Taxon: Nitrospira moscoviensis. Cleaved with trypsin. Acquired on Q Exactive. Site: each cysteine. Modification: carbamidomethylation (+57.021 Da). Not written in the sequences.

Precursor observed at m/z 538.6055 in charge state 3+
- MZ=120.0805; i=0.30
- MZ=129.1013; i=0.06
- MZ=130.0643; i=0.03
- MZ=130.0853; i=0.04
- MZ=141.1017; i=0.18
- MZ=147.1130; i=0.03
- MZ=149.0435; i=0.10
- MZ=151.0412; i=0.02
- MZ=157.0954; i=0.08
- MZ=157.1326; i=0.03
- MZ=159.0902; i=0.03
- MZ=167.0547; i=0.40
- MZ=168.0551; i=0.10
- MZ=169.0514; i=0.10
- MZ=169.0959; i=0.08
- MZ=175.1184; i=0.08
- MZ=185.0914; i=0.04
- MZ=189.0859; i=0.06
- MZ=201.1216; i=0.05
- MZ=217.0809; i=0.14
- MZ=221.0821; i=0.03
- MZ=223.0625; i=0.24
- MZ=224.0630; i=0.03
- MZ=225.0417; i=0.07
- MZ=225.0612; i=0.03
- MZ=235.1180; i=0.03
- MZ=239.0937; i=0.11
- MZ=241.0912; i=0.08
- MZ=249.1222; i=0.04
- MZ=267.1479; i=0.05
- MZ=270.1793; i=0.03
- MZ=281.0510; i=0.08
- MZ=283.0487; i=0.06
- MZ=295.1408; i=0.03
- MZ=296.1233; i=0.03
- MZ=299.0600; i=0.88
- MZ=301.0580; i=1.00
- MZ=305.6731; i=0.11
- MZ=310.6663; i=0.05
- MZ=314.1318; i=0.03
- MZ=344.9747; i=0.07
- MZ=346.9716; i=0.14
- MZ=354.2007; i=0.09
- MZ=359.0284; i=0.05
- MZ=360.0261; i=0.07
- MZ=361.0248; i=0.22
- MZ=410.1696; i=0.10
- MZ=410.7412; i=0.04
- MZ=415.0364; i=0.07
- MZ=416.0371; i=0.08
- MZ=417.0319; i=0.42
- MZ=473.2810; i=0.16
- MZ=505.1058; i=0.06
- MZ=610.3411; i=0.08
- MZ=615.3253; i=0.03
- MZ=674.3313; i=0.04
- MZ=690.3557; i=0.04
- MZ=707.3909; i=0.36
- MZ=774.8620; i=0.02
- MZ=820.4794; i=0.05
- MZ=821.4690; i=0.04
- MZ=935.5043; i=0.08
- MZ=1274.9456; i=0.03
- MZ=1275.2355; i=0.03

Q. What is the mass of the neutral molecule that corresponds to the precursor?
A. 1612.795 Da [(m/z − 1.00728) × 3].

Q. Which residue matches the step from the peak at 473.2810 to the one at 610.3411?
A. Observed 137.0601, residue mass 137.0589, matched to histidine (H).

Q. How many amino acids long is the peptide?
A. It contains 14 residues.

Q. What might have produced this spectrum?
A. APSEFFDLPHGLQR
Confidence in the match: 0.99
Could also be: none in contention

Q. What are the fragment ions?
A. imm F (120.0805); a2 (141.1017); b2 (169.0959); y1 (175.1184); int(PSE-H2O) (296.1233); y5 2+ (305.6731); int(PSE) (314.1318); y6 2+ (354.2007); int(FFD) (410.1696); y7 2+ (410.7412); y4 (473.2810); y5 (610.3411); y10 2+ (615.3253); y6 (707.3909); y7 (820.4794); y8 (935.5043)

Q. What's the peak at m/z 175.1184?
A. m/z 175.1184: y1, the last residue (R), charge 1+.

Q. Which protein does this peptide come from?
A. Novel STAND NTPase 5 domain-containing protein (NITMOv2_0746, A0A0K2G995), residues 540 to 553.

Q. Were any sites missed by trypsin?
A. Missed cleavages: none.

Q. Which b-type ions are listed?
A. b2.